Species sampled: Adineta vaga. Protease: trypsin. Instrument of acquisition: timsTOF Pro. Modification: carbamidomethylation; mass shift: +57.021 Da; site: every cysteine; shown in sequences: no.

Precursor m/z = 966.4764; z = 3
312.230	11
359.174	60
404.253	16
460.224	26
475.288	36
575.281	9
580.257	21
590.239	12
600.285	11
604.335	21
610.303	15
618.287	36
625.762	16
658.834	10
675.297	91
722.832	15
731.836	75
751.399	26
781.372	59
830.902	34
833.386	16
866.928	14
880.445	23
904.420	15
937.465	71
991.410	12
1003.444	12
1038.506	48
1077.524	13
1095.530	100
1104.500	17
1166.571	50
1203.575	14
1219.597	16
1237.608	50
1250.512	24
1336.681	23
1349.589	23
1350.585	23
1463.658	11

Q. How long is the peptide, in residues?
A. Residue count: 29.

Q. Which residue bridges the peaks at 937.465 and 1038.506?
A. Here the gap is 101.041, a match for threonine (T) with its residue mass of 101.048.

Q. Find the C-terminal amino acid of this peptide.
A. The residue is lysine (K).

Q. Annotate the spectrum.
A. 404.253 -> y4, 475.288 -> y5 +A, 604.335 -> y6 +E, 751.399 -> y7 +F, 880.445 -> y8 +E, 937.465 -> y9 +G, 1038.506 -> y10 +T, 1095.530 -> y11 +G, 1166.571 -> y12 +A, 1237.608 -> y13 +A, 1336.681 -> y14 +V, 1219.597 -> y25(2+), 359.174 -> b3 +NMI, 460.224 -> b4 +T, 618.287 -> b6 +GT, 833.386 -> b8 +SQ, 904.420 -> b9 +A, 1250.512 -> b12 +DCA, 1349.589 -> b13 +V, 1077.524 -> y11-H2O, 575.281 -> y12-NH3(2+), 610.303 -> y13-H2O(2+), 600.285 -> b6-H2O, 312.230 -> internal VLV, 1350.585 -> b13 M+1

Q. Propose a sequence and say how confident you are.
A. NMITGTSQADCAVLVVAAGTGEFEAGISK
Conf.: 0.99
Also possible: none